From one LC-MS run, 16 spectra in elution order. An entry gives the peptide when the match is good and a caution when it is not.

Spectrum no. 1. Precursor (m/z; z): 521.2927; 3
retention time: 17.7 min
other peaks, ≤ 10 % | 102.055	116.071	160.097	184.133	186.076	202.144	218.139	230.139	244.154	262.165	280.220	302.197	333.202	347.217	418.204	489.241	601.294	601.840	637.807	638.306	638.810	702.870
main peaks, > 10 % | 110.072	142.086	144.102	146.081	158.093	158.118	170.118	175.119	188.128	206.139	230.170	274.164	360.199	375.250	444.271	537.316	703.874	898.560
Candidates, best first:
  [TMT6plex]-K[TMT6plex]VE[Methyl]EDEAGGR [15%]
  [TMT6plex]-K[TMT6plex]VEE[Methyl]DEAGGR [15%]
These differ only in where the modification sits.
Labelled peaks for the first candidate: y(1) 175.119, tag ion 230.170, b(5)++ 537.316, y(1)-NH3 158.093, y(4) 360.199, E immonium 102.055, y(5) 489.241, b(6)++ 601.840

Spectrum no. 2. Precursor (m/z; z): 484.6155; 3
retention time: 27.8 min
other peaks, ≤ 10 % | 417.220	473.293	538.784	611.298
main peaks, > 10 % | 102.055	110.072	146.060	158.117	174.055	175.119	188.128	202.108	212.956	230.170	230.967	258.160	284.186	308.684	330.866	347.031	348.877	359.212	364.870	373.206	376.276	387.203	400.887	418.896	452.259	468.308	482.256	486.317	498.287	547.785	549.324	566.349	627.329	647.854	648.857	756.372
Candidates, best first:
  [TMT6plex]-EREELW[Trp->Kynurenin]K[TMT6plex] [60%]
  [TMT6plex]-EREEFRK[TMT6plex] [25%]
More than one sequence is compatible with the scan.
Labelled peaks for the first candidate: tag ion 230.170, y(1) 376.276, y(2) 566.349, E immonium 102.055, b(4)-NH3 756.372, b(4)++ 387.203, b(3)-NH3 627.329, y(2)-NH3 549.324, b(2)++ 258.160, b(2)-NH3 498.287, b(1) 359.212, b(6)++ 538.784

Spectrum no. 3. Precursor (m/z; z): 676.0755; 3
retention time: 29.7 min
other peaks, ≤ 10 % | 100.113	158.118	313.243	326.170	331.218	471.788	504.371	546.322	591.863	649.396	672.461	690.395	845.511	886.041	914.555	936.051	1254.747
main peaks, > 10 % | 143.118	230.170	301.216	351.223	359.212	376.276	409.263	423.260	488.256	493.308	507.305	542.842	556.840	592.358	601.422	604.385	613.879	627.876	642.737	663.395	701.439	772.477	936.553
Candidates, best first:
  [TMT6plex]-EEK[TMT6plex]PAVAAAPK[Succinyl]K[TMT6plex] [90%]
Labelled peaks: tag ion 230.170, b(7)++ 592.358, y(1) 376.276, y(3) 701.439, b(8)++ 627.876, b(6)++ 556.840, b(5)++ 507.305, y(3)++ 351.223, b(2) 488.256, b(1) 359.212, y(2) 604.385, b(9)++ 663.395, y(4) 772.477, b(3)++ 423.260, b(3) 845.511, y(6) 914.555, a(1) 331.218, b(4)++ 471.788, b(8) 1254.747, internal-PK[Succinyl] 326.170

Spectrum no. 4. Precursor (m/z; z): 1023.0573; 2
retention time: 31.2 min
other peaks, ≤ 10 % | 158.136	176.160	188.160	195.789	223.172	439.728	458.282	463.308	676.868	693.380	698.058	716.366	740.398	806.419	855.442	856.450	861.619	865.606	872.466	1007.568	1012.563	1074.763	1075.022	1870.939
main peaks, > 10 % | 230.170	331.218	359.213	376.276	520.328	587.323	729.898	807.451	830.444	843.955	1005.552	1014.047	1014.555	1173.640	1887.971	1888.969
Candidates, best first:
  [TMT6plex]-EVEERPAPTPW[Trp->Kynurenin]GSK[TMT6plex] [90%]
Labelled peaks: tag ion 230.170, b(1) 359.213, parent-NH3++ 1014.555, b(3) 587.323, y(5) 807.451, y(7) 1005.552, y(11)++ 729.898, parent-H2O++ 1014.047, y(3) 520.328, y(13)++ 843.955, a(1) 331.218, y(1) 376.276, y(9) 1173.640, b(4) 716.366, b(2) 458.282, b(5) 872.466, y(4)-NH3 693.380, y(2) 463.308, b(5)-NH3 855.442

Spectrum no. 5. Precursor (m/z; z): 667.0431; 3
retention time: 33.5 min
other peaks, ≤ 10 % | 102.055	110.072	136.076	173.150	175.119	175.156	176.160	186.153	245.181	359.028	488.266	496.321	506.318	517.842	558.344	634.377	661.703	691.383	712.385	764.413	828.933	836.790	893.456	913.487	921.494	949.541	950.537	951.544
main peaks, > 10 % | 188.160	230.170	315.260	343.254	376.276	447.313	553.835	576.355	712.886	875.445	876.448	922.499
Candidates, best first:
  [TMT6plex]-LYQK[TMT6plex]DW[Oxidation]DEAK[TMT6plex] [90%]
Labelled peaks: tag ion 230.170, b(5)++ 553.835, y(1) 376.276, b(1) 343.254, y(3) 576.355, y(2) 447.313, a(1) 315.260, b(7)++ isotope 712.886, y(5)-H2O isotope 876.448, y(5)-H2O 875.445, b(7)++ 712.385, y(5) 893.456, b(2) 506.318, b(3) 634.377, Y immonium 136.076, y(3)-H2O 558.344, y(9)++ 828.933, y(4) 691.383, b(4)++ 496.321, internal-YQK[TMT6plex]D 764.413, E immonium 102.055

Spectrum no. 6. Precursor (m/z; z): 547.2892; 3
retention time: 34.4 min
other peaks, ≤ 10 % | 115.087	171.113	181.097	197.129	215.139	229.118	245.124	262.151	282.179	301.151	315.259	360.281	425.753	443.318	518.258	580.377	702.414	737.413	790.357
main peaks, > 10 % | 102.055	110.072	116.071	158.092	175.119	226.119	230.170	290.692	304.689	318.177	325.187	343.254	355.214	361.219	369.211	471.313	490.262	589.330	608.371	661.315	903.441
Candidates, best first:
  [TMT6plex]-IQHELEE[Methyl]AEE[Methyl]R [45%]
  [TMT6plex]-LQHELEE[Methyl]AEE[Methyl]R [45%]
I/L variants: identical fragment masses.
Labelled peaks for the first candidate: H immonium 110.072, b(2) 471.313, b(4)++ 369.211, b(3)++ 304.689, y(2) 318.177, b(1) 343.254, y(1) 175.119, tag ion 230.170, b(3) 608.371, E immonium 102.055, y(5) 661.315, y(1)-NH3 158.092, y(7) 903.441, a(3) 580.377, a(1) 315.259, y(6) 790.357, a(2) 443.318, y(4) 518.258, y(2)-NH3 301.151, b(5)++ 425.753, b(4) 737.413

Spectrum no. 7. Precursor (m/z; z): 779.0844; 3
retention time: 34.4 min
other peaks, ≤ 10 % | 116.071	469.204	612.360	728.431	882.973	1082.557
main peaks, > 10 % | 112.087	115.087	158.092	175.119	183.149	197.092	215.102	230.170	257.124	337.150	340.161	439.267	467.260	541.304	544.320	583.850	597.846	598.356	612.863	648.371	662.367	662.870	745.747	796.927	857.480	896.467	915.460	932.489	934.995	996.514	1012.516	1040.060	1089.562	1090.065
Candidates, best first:
  [TMT6plex]-RPIPC[Carbamidomethyl]K[Succinyl]LEPGGGAEAQAVR [35%]
Labelled peaks: y(11) 1012.516, y(1) 175.119, tag ion 230.170, b(8)++ isotope 662.870, b(8)++ 662.367, y(5) 544.320, b(14)++ 896.467, y(10) 915.460, R-NH3 immonium 112.087, y(1)-NH3 158.092, b(6)++ 541.304, b(7)++ 597.846, internal-PGGGA 340.161, internal-PGGGAE 469.204

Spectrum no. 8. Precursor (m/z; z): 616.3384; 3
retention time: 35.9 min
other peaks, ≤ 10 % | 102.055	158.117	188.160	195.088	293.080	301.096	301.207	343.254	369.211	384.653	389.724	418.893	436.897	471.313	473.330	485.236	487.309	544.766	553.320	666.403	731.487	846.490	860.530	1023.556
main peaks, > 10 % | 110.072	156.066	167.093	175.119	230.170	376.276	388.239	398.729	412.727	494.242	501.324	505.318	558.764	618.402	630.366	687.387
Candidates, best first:
  [TMT6plex]-ASLEGHM[Dioxidation]EILEK[TMT6plex] [90%]
Labelled peaks: H immonium 110.072, b(5) 687.387, tag ion 230.170, y(1) 376.276, b(6)++ 412.727, b(7)++ 494.242, y(3) 618.402, y(2) 505.318, b(4) 630.366, b(8)++ 558.764, b(2) 388.239, internal-GH-CO 167.093, b(3) 501.324, internal-M[Dioxidation]E 293.080, y(4) 731.487, y(5) 860.530, internal-GH 195.088, b(1) 301.207, y(2)-H2O 487.309, E immonium 102.055, y(6) 1023.556, a(3) 473.330, internal-HM[Dioxidation] 301.096, b(7)-H2O++ 485.236

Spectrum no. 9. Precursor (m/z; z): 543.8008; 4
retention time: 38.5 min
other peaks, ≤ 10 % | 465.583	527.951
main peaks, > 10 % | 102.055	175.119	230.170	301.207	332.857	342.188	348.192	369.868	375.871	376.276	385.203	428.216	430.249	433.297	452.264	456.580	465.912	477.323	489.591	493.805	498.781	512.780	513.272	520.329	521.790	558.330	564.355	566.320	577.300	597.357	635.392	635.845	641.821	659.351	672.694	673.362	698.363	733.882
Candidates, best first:
  [TMT6plex]-AEQAK[TMT6plex]EEIAAASTK[TMT6plex] and a calcium ion in place of two protons (+37.947 Da), position not fixed by the fragments [90%]
Labelled peaks: tag ion 230.170, y(1) 376.276, b(6)++ 577.300, y(3) 564.355, y(2) 477.323, b(7)++ 641.821, b(5)++ 512.780, b(9)++ 733.882, y(4) 635.392, b(8)++ 698.363, E immonium 102.055, b(1) 301.207

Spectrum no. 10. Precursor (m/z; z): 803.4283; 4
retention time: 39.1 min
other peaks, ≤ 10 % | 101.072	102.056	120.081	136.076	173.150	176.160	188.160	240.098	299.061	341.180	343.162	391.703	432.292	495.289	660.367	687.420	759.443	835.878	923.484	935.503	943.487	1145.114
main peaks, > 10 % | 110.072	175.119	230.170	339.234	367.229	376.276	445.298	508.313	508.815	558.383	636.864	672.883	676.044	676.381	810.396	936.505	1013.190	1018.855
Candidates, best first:
  [TMT6plex]-HQEGEIFDTEK[TMT6plex]EK[TMT6plex]YEITE[Methyl]QR [35%]
Labelled peaks: tag ion 230.170, H immonium 110.072, y(12)+++ isotope 676.381, y(1) 175.119, b(1) 367.229, b(5) 810.396, y(12)+++ 676.044, a(1) 339.234, b(6) 923.484, b(2) 495.289, E immonium 102.056, y(5) 660.367, F immonium 120.081, Q immonium 101.072, Y immonium 136.076, b(4)++ 341.180

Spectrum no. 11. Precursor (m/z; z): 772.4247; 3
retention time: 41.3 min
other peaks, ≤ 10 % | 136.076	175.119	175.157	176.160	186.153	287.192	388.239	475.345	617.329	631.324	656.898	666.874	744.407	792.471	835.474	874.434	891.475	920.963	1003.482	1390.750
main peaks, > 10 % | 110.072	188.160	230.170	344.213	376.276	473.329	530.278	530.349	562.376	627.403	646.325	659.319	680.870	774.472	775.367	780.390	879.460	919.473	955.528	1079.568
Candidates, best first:
  [TMT6plex]-GTE[Methyl]DEVEK[TMT6plex]YSE[Methyl]SVK[TMT6plex] [70%]
  [TMT6plex]-GTED[Methyl]EVEK[TMT6plex]YSE[Methyl]SVK[TMT6plex] [20%]
These differ only in where the modification sits.
Labelled peaks for the first candidate: tag ion 230.170, y(1) 376.276, b(4) 646.325, y(4)-H2O++ 344.213, b(5) 775.367, b(8)++ 680.870, y(3) 562.376, y(6) 955.528, Y immonium 136.076, y(5) 792.471, b(2) 388.239, y(7)++ 656.898, y(2) 475.345, b(7) 1003.482, b(6) 874.434, y(10)++ 835.474, b(1) 287.192, b(12)++ 920.963

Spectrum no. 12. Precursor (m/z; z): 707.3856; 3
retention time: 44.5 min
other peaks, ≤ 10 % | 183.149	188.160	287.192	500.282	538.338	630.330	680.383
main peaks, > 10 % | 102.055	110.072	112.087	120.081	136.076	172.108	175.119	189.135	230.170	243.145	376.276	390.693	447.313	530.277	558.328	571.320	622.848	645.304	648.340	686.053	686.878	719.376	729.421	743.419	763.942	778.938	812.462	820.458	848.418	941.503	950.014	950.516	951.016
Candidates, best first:
  [TMT6plex]-GQDDLK[TMT6plex]EQLAM[Oxidation]VE[Methyl]R [65%]
  [TMT6plex]-GQDDLK[TMT6plex]EQLAM[Oxidation]VER[Methyl] [20%]
These differ only in where the modification sits.
Labelled peaks for the first candidate: tag ion 230.170, parent-CH4SO+++ 686.053, b(4) 645.304, b(3) 530.277, y(1) 175.119, b(8)++ 686.878, y(8)-CH4SO 941.503, b(7)++ 622.848, b(10)++ 778.938, b(6)++ 558.328, E immonium 102.055, b(9)++ 743.419, y(10)-H2O++ 729.421, y(7)-CH4SO 812.462, y(5)-CH4SO 571.320, R-NH3 immonium 112.087, b(1) 287.192, y(4)-CH4SO 500.282

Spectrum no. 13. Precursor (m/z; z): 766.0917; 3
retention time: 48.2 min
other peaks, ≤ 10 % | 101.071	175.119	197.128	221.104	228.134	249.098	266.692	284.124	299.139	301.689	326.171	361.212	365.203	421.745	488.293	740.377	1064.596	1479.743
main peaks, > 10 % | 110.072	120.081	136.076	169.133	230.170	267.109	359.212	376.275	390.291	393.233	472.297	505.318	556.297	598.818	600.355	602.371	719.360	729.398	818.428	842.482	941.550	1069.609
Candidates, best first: unidentified

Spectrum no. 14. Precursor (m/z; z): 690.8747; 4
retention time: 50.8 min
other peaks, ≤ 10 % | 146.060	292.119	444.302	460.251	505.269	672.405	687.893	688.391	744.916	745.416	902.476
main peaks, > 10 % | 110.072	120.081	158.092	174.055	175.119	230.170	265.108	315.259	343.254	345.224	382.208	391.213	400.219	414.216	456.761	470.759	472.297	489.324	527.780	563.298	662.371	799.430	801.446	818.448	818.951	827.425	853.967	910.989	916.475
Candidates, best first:
  [TMT6plex]-IEW[Dioxidation]HLNAFNTK[TMT6plex]DEVIDAVR [90%]
Labelled peaks: H immonium 110.072, y(3) 345.224, b(4)++ 414.216, tag ion 230.170, y(1) 175.119, b(2) 472.297, b(6)++ 527.780, b(4) 827.425, a(3) 662.371, b(1) 343.254, y(7) 801.446, y(14)++ 910.989, a(4) 799.430, y(13)++ 853.967, y(12)++ isotope 818.951, b(7)++ 563.298, a(1) 315.259, y(8) 916.475, y(12)++ 818.448, y(1)-NH3 158.092, b(5)++ 470.759, F immonium 120.081, y(11)++ isotope 745.416, y(11)++ 744.916, y(10)++ isotope 688.391, y(6) 672.405, a(2) 444.302, y(4) 460.251, y(10)++ 687.893, y(14)-NH3++ 902.476

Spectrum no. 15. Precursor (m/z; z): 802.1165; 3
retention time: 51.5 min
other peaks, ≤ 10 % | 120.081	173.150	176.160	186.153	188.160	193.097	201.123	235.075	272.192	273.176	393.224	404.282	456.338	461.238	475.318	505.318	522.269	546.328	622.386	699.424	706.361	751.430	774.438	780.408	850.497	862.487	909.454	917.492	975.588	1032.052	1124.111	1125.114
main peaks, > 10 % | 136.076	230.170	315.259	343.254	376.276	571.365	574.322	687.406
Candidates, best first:
  [TMT6plex]-ILDQYLYK[TMT6plex]EGW[Dioxidation]EK[TMT6plex] [90%]
Labelled peaks: tag ion 230.170, b(3) 571.365, b(1) 343.254, y(1) 376.276, a(1) 315.259, Y immonium 136.076, y(3)-NH3 706.361, y(4) 780.408, b(4) 699.424, b(5) 862.487, y(5) 909.454, b(2) 456.338, y(10)++ 917.492, y(2) 505.318

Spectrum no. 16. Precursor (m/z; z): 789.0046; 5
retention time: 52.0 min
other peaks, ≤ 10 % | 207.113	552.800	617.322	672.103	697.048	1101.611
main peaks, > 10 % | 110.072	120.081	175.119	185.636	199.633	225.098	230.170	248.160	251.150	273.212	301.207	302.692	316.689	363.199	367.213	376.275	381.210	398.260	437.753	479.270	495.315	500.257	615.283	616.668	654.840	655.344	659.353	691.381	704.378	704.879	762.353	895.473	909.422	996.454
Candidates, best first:
  [TMT6plex]-APPHELTEEEK[TMT6plex]QQILHSEEFLSFFDHSTR selected as M+1 [98%]
Labelled peaks: H immonium 110.072, b(5)++ 381.210, b(1) 301.207, y(4) 500.257, b(4)++ 316.689, tag ion 230.170, F immonium 120.081, b(2) 398.260, y(8) 996.454, y(7) 909.422, b(6)++ 437.753, y(1) 175.119, y(5) 615.283, y(6) 762.353, internal-HS 225.098, b(7)-H2O++ 479.270, b(19)+++ 895.473, b(3) 495.315, y(3) 363.199, b(13)+++ 659.353, b(12)+++ 616.668, a(1) 273.212, internal-LH 251.150, b(14)+++ 697.048, b(9)++ 617.322, b(8)++ 552.800, b(15)++ 1101.611

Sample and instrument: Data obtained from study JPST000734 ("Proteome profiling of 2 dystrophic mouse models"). Material from Mus musculus was analysed. Sample details: strain: C57BL/6 background; material: tibialis anterior muscle; health: mixed: healthy and Duchenne muscular dystrophy models; multiplexed genotypes: wild type, mdx, mdx52 (3 mice each); fraction: IEF fraction 66. Proteins were subjected to digestion with trypsin. Precursors were fragmented using HCD; instrument: Q Exactive.